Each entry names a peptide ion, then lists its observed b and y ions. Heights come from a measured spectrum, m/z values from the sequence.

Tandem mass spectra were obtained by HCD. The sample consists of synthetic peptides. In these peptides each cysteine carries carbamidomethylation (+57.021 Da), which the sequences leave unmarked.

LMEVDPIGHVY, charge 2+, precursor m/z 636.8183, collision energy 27
182.081 30 y1
245.132 569 b2
281.150 30 y2
343.187 80 y6++
374.174 519 b3
400.701 20 y7++
418.208 70 y3
473.243 110 b4
475.230 180 y4
496.747 30 b9++
514.756 20 y9++
546.281 20 b10++
580.276 90 y10++
588.270 130 b5
685.367 829 y6
798.407 20 b7
800.394 639 y7
855.428 10 b8
899.462 490 y8
992.487 30 b9
1028.505 999 y9
1159.545 160 y10

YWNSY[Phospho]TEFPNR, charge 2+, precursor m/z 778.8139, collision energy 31
175.119 210 y1
350.150 410 b2
386.215 809 y3
464.193 100 b3
533.283 370 y4
662.326 150 y5
763.373 410 y6
1006.403 290 y7
1093.435 589 y8
1207.478 999 y9

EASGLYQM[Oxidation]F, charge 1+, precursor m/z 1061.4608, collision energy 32
166.086 80 y1
201.087 40 b2
313.122 999 y2
345.140 150 b4
441.180 300 y3
458.225 310 b5
604.244 210 y4
749.346 50 b7